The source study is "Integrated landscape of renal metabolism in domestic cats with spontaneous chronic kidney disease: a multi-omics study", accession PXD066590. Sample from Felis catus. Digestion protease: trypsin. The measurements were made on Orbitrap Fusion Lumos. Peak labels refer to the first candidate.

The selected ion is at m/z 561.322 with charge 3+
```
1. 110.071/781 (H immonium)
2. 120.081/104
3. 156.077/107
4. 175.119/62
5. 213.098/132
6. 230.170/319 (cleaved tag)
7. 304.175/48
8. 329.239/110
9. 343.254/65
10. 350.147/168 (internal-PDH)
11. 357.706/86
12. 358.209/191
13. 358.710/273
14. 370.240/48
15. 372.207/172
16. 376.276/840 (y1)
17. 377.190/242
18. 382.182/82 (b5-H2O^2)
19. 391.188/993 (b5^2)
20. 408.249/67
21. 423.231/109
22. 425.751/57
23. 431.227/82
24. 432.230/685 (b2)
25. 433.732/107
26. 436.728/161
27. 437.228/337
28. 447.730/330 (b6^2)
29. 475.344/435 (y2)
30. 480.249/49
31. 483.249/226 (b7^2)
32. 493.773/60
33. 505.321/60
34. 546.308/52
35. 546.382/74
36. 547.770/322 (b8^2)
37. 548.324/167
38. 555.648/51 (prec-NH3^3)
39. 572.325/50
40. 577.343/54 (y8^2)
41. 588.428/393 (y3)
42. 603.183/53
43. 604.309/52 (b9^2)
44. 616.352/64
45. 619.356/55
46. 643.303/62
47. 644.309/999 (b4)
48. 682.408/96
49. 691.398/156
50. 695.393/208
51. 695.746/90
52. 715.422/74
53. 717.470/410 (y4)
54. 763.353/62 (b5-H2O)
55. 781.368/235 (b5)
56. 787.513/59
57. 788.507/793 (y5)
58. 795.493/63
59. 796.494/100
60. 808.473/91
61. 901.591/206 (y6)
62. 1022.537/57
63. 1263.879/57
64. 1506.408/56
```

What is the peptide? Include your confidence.
(tmt)-SDPDHLAELVK(tmt), firm

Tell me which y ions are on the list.
y1, y2, y3, y4, y5, y6 and y8.

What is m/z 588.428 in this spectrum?
The ion y3 gives the peak at m/z 588.428; it corresponds to the last 3 residues (LVK), charge 1+.

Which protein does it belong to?
Unconventional myosin-VI (MYO6, A0ABI7XDY8), residues 772 to 782.

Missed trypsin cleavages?
None.